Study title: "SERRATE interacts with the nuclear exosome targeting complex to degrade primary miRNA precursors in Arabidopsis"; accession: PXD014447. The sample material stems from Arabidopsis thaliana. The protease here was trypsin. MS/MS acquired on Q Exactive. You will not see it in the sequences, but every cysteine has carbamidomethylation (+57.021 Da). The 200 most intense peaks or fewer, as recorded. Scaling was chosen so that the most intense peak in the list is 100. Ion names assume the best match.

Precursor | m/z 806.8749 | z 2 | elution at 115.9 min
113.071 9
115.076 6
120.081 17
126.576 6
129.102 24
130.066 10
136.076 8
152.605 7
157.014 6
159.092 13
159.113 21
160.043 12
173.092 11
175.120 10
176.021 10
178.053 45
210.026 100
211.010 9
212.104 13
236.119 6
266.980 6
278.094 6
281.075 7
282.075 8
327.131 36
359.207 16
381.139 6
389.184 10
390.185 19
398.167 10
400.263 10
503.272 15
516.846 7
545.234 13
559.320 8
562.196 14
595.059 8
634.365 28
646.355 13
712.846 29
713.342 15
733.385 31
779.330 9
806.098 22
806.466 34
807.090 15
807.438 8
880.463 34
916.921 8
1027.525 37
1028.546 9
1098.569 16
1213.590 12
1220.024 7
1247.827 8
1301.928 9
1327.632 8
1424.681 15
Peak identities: {"175.120": "y1", "359.207": "y3", "559.320": "y5", "646.355": "y6", "733.385": "y7", "880.463": "y8", "1027.525": "y9", "1098.569": "y10", "1213.590": "y11", "1327.632": "y12", "1424.681": "y13", "712.846": "y13++", "327.131": "PND internal", "398.167": "PNDA internal", "545.234": "PNDAF internal", "120.081": "F immonium", "713.342": "y13++ isotope"}
Likeliest peptide: GMPNDAFFSSSLPSR
Probability: 0.99
Modified residues: none
Elemental formula: C70H105N19O23S
Calculated mass: 1611.7351 Da
Precursor mass error: +0.1 ppm
Bonds covered: 11 of 14
Residues the ladder does not order: G1-M2, S11-L12, P13-S14